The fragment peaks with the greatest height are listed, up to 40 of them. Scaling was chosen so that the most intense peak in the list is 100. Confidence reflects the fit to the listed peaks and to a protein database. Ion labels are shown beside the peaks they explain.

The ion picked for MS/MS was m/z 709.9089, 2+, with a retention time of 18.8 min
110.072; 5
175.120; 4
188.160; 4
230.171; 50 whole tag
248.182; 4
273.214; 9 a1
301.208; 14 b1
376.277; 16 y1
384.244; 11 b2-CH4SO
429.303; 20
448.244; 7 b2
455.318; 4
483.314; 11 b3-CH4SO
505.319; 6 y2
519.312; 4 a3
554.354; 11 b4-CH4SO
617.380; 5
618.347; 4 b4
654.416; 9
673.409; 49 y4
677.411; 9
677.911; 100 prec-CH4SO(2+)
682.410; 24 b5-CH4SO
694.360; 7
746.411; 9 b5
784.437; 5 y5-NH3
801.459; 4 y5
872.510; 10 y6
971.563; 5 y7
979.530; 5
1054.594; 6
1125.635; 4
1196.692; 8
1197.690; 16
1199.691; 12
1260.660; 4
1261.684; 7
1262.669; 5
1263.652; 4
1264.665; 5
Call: [TMT6plex]-AM[Oxidation]VAQPAEK[TMT6plex]
Confidence in the match: 99%
Other candidates: -
Molecular formula: C56[13C]8H109N13[15N]2O18S | Theoretical neutral mass: 1417.8005 Da | Explained intensity: 70% | Bond coverage: 7 of 8 | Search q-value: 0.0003 | Protein: Protein Niban 1 (NIBAN1, Q9BZQ8) | Species: Homo sapiens | Precursor neutral mass: 1417.803 Da | Stretches of unproven order: P6-A7

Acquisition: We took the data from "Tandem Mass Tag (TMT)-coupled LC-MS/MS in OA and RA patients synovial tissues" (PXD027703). Organism(s): Homo sapiens. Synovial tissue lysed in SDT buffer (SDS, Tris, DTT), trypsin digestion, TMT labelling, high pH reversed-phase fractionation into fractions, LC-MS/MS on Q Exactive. Experimental condition: run type: fraction series; material: synovial tissue; mixed groups: rheumatoid arthritis pools and osteoarthritis pools; extract: high pH reversed-phase peptide fraction. Proteins were digested with trypsin. Recorded with HCD fragmentation (instrument: Q Exactive).